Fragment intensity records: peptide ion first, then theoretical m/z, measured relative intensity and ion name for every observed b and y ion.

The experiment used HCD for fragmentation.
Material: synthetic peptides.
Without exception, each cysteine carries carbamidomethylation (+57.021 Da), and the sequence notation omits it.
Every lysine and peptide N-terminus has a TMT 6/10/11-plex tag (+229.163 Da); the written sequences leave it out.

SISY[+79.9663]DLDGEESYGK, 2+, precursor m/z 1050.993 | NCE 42
317.202 100 b1
376.276 32 y1
430.286 46 b2
433.297 50 y2
517.318 27 b3
596.361 19 y3
683.393 25 y4
760.348 4 b4
812.435 13 y5
875.375 38 b5
941.478 3 y6
988.459 6 b6
998.499 26 y7
1103.486 15 b7
1113.526 5 y8
1160.507 3 b8
1226.610 7 y9
1289.550 2 b9
1341.637 4 y10
1418.593 2 b10

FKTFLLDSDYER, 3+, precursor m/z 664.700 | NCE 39
175.119 97 y1
304.162 6 y2
367.752 11 b2²⁺
377.239 16 b1
418.276 25 b3²⁺
467.225 100 y3
491.810 56 b4²⁺
548.352 43 b5²⁺
582.252 3 y4
604.894 16 b6²⁺
662.407 49 b7²⁺
669.284 66 y5
705.924 6 b8²⁺
734.497 2 b2
763.437 46 b9²⁺
784.311 15 y6
808.430 5 y11²⁺
835.544 2 b3
844.969 3 b10²⁺
897.395 12 y7
909.490 7 b11²⁺
982.613 2 b4
1010.479 8 y8
1157.547 5 y9
1258.595 4 y10

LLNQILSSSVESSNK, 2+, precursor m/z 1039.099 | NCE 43
343.254 100 b1
376.276 40 y1
456.338 44 b2
490.319 22 y2
570.381 55 b3
577.351 19 y3
664.383 31 y4
698.440 77 b4
793.425 17 y5
811.524 30 b5
892.494 7 y6
924.608 14 b6
979.526 7 y7
1011.640 6 b7
1066.558 6 y8
1153.590 9 y9
1185.704 3 b9
1266.674 9 y10
1379.758 3 y11

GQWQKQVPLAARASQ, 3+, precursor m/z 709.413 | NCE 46
287.192 61 b1
415.250 100 b2
461.247 16 y4
532.284 16 y5
543.827 60 b5²⁺
601.330 32 b3
603.321 31 y6
607.856 88 b6²⁺
657.390 32 b7²⁺
699.425 5 y11²⁺
716.405 16 y7
729.388 46 b4
762.459 9 b9²⁺
813.458 80 y8
912.526 18 y9
1040.585 12 y10
1397.843 5 y11

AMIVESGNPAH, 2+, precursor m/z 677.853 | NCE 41
156.077 100 y1
227.114 14 y2
301.207 23 b1
324.167 16 y3
432.248 49 b2
545.332 57 b3
644.400 32 b4
773.443 21 b5
860.475 7 b6
917.496 10 b7
1031.539 14 b8

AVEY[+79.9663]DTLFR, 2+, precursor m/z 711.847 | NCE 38
175.119 100 y1
301.207 65 b1
322.187 32 y2
400.276 42 b2
435.271 17 y3
529.318 40 b3
536.319 100 y4
651.346 4 y5
772.348 9 b4
887.375 47 b5
894.376 8 y6
988.423 21 b6
1023.418 6 y7
1101.507 8 b7
1122.487 12 y8
1248.575 16 b8

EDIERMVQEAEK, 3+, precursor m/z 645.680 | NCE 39
359.213 27 b1
376.276 90 y1
436.737 43 b5²⁺
474.240 100 b2
505.318 36 y2
576.355 74 y3
587.324 46 b3
610.337 37 y8²⁺
615.821 23 b8²⁺
674.858 10 y9²⁺
680.342 39 b9²⁺
705.398 47 y4
715.861 14 b10²⁺
716.366 41 b4
731.400 67 y10²⁺
780.382 30 b11²⁺
788.914 20 y11²⁺
833.457 41 y5
932.525 16 y6
1063.566 14 y7

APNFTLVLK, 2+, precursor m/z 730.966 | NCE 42
301.207 100 b1
376.276 64 y1
398.260 4 b2
489.360 60 y2
512.303 15 b3
580.866 1 y8²⁺
588.428 38 y3
659.371 13 b4
701.512 20 y4
760.419 24 b5
802.560 15 y5
873.503 22 b6
949.628 7 y6
972.572 14 b7
1063.671 4 y7
1085.656 5 b8
1160.724 19 y8

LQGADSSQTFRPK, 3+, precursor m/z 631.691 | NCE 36
237.168 6 y2²⁺
343.254 38 b1
376.276 18 y1
388.753 6 y4²⁺
439.276 3 y5²⁺
471.313 24 b2
473.328 94 y2
528.334 9 b3
546.822 3 y7²⁺
590.338 100 y8²⁺
599.371 15 b4
629.430 3 y3
647.851 6 y9²⁺
683.370 6 y10²⁺
710.873 18 b11²⁺
711.881 32 y11²⁺
714.398 62 b5
775.910 62 y12²⁺
801.430 15 b6
877.546 6 y5
888.462 15 b7
1016.521 12 b8
1092.636 3 y7
1117.569 6 b9
1179.668 6 y8
1264.637 3 b10
1294.695 6 y9
1365.732 3 y10
1422.754 12 y11

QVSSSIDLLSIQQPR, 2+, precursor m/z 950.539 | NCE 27
272.172 27 y2
358.229 100 b1
400.230 13 y3
457.297 73 b2
528.289 20 y4
544.329 27 b3
631.361 13 b4
641.373 7 y5
718.393 13 b5
728.405 27 y6
831.477 13 b6
841.489 13 y7
946.504 93 b7
954.573 93 y8
1059.588 20 b8
1069.600 13 y9
1172.672 13 b9
1269.716 7 y11
1356.748 13 y12
1443.780 33 y13
1542.849 20 y14

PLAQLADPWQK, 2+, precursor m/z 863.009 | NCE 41
327.223 5 b1
376.276 36 y1
440.307 43 b2
504.334 30 y2
511.344 41 b3
639.403 49 b4
690.414 12 y3
752.487 21 b5
787.466 100 y4
823.524 12 b6
902.493 6 y5
938.551 46 b7
973.530 5 y6
1086.615 3 y7
1285.710 1 y9